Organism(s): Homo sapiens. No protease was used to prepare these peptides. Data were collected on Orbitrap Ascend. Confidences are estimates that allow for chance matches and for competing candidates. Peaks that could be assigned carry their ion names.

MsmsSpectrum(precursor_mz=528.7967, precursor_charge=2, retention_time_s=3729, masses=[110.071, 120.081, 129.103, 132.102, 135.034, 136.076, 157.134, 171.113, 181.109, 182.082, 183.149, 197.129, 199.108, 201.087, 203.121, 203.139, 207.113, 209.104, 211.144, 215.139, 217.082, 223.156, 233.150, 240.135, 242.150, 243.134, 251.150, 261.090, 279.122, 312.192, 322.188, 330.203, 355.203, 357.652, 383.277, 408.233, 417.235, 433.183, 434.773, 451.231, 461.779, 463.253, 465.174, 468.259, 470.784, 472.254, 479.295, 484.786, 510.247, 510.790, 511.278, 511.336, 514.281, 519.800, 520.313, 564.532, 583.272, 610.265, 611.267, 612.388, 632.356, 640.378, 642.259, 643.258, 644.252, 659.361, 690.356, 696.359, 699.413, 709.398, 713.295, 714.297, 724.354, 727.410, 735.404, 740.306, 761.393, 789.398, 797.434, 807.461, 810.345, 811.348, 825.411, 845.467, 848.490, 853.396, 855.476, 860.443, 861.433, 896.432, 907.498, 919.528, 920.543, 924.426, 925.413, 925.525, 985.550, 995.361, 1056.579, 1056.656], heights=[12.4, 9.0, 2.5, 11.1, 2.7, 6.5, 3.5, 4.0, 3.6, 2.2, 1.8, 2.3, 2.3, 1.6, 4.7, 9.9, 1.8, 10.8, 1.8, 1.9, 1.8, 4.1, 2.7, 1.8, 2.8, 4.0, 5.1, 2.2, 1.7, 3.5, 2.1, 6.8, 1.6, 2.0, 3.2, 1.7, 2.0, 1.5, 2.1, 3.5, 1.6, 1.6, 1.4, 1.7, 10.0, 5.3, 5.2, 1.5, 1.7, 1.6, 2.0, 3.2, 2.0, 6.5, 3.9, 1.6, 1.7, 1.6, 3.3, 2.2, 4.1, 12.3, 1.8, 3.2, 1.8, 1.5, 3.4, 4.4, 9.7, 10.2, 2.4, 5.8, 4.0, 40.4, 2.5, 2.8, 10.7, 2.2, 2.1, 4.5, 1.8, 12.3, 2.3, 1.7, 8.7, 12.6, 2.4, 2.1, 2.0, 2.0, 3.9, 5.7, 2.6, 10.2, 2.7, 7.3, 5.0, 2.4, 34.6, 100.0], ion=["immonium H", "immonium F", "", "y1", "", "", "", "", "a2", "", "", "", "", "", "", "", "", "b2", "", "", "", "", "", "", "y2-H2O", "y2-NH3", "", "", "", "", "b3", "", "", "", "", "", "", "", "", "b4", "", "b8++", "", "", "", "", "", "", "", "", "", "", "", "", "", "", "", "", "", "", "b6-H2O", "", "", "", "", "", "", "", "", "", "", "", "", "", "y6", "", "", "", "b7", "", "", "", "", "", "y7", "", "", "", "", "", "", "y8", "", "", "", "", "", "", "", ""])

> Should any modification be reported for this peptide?
Nope.

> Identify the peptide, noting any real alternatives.
HAIEKAFQL
Estimated probability: 0.99
Likely interfering peptide: RLIQESPTL (2+, m/z 528.81): 233.150 [y2], 330.203 [y3], 383.277 [b3], 417.235 [y4], 511.336 [b4], 640.378 [b5], 727.410 [b6]